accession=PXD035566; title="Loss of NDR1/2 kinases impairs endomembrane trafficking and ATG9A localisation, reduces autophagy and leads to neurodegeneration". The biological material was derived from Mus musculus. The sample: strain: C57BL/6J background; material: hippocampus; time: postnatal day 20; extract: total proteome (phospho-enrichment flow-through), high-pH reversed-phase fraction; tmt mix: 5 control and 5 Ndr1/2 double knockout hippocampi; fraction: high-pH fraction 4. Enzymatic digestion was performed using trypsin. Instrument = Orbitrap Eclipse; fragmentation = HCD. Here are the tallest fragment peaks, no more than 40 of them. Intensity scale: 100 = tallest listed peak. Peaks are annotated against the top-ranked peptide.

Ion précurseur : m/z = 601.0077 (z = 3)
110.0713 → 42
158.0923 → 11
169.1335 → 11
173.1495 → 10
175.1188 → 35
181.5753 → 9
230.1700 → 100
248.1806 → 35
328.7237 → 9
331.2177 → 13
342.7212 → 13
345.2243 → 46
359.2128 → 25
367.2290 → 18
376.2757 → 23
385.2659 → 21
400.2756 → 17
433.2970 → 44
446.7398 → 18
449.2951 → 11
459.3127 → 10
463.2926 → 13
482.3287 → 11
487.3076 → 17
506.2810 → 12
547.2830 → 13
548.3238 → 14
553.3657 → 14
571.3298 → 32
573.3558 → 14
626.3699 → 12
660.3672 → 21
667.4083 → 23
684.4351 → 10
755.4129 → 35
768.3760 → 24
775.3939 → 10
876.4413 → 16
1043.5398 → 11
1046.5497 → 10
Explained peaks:
m/z 175.1188: y_1
m/z 345.2243: y_3
m/z 547.2830: y_5
m/z 660.3672: y_6
m/z 775.3939: y_7
m/z 876.4413: y_8
m/z 684.4351: b_4
m/z 342.7212: b_4^2
m/z 463.2926: b_6^2
m/z 571.3298: b_8^2
m/z 158.0923: y_1-17
m/z 482.3287: b_2-17
m/z 553.3657: b_3-17
m/z 667.4083: b_4-17
m/z 230.1700: intact tag
Candidate peptides:
#1 [TMT6plex]-RIANLQTDLSDGLR [99%]
Calculated mass: 1800.0057 Da | Precursor mass error: -2.4 ppm | Matched intensity: 44% | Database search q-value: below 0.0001 | Species: Mus musculus | Precursor neutral mass: 1800.001 Da